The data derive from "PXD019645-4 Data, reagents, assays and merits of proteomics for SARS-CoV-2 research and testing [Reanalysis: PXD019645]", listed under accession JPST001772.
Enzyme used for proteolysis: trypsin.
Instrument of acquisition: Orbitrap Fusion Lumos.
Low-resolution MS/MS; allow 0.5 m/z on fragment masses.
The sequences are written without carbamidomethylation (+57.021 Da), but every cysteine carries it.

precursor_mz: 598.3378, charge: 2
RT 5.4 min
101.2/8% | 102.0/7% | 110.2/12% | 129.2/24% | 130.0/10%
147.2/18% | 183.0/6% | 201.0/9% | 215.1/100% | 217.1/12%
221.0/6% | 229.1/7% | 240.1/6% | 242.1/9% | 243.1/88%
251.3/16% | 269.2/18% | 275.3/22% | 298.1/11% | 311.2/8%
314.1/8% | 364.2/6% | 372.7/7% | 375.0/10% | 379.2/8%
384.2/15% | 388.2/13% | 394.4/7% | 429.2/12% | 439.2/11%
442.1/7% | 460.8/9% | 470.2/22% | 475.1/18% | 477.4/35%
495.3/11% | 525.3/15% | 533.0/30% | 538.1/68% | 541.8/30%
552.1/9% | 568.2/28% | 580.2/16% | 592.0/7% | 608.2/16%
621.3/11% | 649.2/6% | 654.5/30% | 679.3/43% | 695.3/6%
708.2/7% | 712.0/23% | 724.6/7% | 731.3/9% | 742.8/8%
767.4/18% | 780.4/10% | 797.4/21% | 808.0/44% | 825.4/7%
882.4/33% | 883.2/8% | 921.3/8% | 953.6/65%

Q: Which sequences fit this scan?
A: IEADLEHLKK - firm

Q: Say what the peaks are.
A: immonium H at 110.2; y1-18 at 129.2; y1 at 147.2; a2 at 215.1; b2 at 243.1; y2 at 275.3; b3 at 314.1; y6^2 at 384.2; y3 at 388.2; b4 at 429.2; y7^2 at 442.1; y8^2 at 477.4; y4 at 525.3; y9-18^2 at 533.0; y9^2 at 541.8; y5 at 654.5; y6 at 767.4; y7 at 882.4; b8 at 921.3; y8 at 953.6

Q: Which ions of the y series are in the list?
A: y1, y2, y3, y4, y5, y6, y7, y8 and y9.